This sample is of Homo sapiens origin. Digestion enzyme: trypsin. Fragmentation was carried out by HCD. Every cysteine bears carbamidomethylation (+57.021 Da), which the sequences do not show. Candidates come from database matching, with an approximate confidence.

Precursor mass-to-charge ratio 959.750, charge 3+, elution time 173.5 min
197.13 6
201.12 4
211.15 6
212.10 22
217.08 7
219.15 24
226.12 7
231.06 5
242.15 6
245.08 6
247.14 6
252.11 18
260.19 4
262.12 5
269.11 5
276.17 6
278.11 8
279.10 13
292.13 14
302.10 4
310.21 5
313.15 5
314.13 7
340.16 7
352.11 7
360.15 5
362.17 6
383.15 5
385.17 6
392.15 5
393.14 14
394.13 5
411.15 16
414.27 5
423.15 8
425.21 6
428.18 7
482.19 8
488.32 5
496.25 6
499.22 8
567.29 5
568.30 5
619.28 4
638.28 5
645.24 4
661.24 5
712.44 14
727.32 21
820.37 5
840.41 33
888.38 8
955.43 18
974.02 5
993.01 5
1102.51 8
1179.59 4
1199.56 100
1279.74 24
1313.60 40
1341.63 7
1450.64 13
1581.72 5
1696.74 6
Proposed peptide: NPTDAYQLNYDMHNPFDICAASYR as its M+1 isotope (45%); or NPTDAYQLN(+0.98)YDMHNPFDICAASYR (25%); or NPTDAYQ(+0.98)LNYDMHNPFDICAASYR (20%)
Protein: Coatomer subunit alpha (COPA, P53621)
Interpreted peaks under the best match: 425.21 -> y(3) +SYR, 496.25 -> y(4) +A, 567.29 -> y(5) +A, 727.32 -> y(6) +C, 840.41 -> y(7) +I, 955.43 -> y(8) +D, 1102.51 -> y(9) +F, 1199.56 -> y(10) +P, 1313.60 -> y(11) +N, 1450.64 -> y(12) +H, 1581.72 -> y(13) +M, 1696.74 -> y(14) +D, 212.10 -> b(2) +NP, 313.15 -> b(3) +T, 428.18 -> b(4) +D, 499.22 -> b(5) +A, 411.15 -> b(4)-NH3, 482.19 -> b(5)-NH3, 645.24 -> b(6)-NH3, 217.08 -> internal TD, 242.15 -> internal QL, 252.11 -> internal HN, 269.11 -> internal MH, 278.11 -> internal NY, 279.10 -> internal YD, 292.13 -> internal YQ, 314.13 -> internal PTD, 383.15 -> internal MHN, 393.14 -> internal NYD